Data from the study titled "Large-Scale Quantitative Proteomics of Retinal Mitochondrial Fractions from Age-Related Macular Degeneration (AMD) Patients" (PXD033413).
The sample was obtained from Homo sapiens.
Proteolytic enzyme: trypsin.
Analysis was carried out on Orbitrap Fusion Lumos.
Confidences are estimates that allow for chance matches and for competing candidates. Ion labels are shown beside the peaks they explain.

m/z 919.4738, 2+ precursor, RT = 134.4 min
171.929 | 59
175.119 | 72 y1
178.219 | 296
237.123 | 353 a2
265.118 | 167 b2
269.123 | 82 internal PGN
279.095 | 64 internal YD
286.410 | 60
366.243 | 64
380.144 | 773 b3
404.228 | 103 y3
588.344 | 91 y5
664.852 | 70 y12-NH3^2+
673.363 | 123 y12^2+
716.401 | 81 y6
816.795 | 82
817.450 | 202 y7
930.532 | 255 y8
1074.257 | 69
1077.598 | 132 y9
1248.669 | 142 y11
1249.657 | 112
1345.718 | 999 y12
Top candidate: TYDLPGNFLTQALTQR (0.99)
Modified residues: none
Formula: C82H128N22O26
Error: -2.2 ppm
Matched intensity: 83%
Backbone bonds with an ion: 11 of 15
Source protein: E3 UFM1-protein ligase 1 (UFL1, O94874)
Protein positions: 145-160
Organism: Homo sapiens